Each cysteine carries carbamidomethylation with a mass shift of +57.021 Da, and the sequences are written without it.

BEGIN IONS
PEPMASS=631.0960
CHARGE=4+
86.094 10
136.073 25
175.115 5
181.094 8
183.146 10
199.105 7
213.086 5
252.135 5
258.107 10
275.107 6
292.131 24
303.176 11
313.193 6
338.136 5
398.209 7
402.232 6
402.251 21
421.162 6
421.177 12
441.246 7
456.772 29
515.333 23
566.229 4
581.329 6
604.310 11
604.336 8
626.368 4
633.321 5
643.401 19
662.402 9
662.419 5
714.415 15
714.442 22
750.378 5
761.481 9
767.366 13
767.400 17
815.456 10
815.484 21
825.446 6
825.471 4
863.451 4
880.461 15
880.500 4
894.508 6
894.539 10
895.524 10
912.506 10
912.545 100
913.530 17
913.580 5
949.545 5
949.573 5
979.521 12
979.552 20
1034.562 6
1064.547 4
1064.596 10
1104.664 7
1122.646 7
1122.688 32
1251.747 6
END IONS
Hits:
1. LAQQYYLVYQEPIPTAQLVQR (near certain, 99%)
PTMs: none
Calculated mass: 2520.3377 Da
Cleavages seen: 16 of 20
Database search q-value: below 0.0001
Protein: Proteasome subunit alpha type-2 (PSMA2, P25787)
Order not fixed by the main ion series: L1-Q3, Y9-Q10, P12-I13
Ion assignments: L/I immonium = 86.094, Y immonium = 136.073, y1 = 175.115, y2 = 303.176, b3 = 313.193, y3 = 402.251, b4 = 441.246, y8 2+ = 456.772, y4 = 515.333, b5 = 604.310, y11 2+ = 626.368, y5 = 643.401, y6 = 714.415, b6 = 767.366, y7 = 815.484, b7 = 880.461, y8-H2O = 894.508, b8 = 979.521, y10-H2O = 1104.664, y10 = 1122.646

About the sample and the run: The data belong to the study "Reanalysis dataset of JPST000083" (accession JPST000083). Sample origin: Homo sapiens. Recorded for this sample: strain: 414C2 induced pluripotent stem cell line; material: cells. Digestion protease: trypsin. The data come from TripleTOF 5600.